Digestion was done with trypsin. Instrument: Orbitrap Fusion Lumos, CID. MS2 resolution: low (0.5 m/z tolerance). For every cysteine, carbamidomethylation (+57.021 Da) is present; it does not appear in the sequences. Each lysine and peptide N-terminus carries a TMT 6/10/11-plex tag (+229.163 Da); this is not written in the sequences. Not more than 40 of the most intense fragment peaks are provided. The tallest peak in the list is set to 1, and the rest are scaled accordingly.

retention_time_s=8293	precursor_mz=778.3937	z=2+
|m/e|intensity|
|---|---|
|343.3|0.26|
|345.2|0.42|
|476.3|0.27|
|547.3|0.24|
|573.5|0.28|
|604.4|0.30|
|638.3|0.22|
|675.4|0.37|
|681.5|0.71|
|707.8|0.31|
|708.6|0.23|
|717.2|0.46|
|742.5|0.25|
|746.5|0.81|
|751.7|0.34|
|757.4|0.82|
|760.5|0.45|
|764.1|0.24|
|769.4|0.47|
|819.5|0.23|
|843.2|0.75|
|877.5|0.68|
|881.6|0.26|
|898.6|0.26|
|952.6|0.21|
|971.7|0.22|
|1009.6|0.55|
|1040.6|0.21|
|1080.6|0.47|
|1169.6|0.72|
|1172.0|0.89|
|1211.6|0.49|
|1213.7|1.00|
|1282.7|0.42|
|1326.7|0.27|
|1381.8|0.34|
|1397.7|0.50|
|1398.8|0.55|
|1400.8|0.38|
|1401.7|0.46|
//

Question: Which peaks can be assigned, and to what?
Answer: 881.6 (y7) | 952.6 (y8) | 1009.6 (y9) | 1080.6 (y10) | 1211.6 (y11) | 345.2 (b1) | 476.3 (b2) | 547.3 (b3) | 604.4 (b4) | 675.4 (b5) | 746.5 (b6) | 877.5 (b7) | 1040.6 (b8) | 1169.6 (b9) | 1282.7 (b10) | 1381.8 (b11) | 769.4 (precursor-H2O++)

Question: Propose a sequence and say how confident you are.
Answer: DMAGAAMYELVR [0.99]